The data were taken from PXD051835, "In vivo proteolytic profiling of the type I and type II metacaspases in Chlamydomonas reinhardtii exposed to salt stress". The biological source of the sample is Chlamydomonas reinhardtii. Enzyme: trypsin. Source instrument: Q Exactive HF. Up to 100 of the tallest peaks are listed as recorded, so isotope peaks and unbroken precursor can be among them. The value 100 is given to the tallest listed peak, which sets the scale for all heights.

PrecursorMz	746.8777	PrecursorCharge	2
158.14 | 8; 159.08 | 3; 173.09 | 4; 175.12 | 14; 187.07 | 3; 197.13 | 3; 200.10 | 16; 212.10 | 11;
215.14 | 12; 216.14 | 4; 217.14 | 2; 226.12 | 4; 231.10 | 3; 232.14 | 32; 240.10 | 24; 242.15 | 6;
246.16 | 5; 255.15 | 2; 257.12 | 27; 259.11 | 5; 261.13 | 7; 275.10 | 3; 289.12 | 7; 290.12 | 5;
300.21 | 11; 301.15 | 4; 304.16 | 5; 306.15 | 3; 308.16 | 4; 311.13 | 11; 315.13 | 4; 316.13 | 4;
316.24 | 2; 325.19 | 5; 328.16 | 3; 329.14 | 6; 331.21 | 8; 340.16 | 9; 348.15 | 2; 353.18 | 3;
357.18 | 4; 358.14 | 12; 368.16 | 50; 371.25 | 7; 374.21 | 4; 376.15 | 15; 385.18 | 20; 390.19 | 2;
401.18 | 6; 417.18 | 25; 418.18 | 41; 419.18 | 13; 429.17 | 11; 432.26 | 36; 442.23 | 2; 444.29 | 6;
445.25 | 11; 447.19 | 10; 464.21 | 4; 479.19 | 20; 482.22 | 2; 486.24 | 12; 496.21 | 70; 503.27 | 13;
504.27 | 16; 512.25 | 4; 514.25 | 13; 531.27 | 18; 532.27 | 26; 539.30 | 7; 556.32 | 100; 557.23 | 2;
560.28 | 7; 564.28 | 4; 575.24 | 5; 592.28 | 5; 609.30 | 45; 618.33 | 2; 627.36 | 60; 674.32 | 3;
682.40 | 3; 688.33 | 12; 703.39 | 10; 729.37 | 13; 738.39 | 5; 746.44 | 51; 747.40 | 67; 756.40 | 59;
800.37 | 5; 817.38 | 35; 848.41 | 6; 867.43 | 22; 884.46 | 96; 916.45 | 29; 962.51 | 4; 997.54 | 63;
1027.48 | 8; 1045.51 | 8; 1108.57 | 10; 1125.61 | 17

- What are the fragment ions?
  y1 +R (175.12), y2 +G (232.14), y3 +V (331.21), y5 +PQ (556.32), y6 +A (627.36), y7 +E (756.40), y8 +Q (884.46), y9 +L (997.54), y10 +Q (1125.61), b3 +(pyro)-QGA (240.10), b4 +Q (368.16), b5 +Q (496.21), b6 +L (609.30), y5-NH3 (539.30), y7-H2O (738.39), y8-NH3 (867.43), y10-NH3 (1108.57), y11-H2O++ (618.33), b5-NH3 (479.19), b6-NH3 (592.28), a3 (212.10), a4 (340.16), int(AQ) (200.10), int(PQ) (226.12), int(QL) (242.15), int(QQ) (257.12), int(QEA-H2O) (311.13), int(PQV) (325.19), int(AQQ) (328.16), int(QEA) (329.14), int(GAQQ) (385.18), int(LQEA) (442.23)

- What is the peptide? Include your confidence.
  #1 (pyro)-QGAQQLQEAPQVGR (near certain, 99%)

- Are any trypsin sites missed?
  Missed sites: 0.

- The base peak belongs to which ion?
  m/z 556.32 is identified as y5, representing the last 5 residues (PQVGR), charge 1+.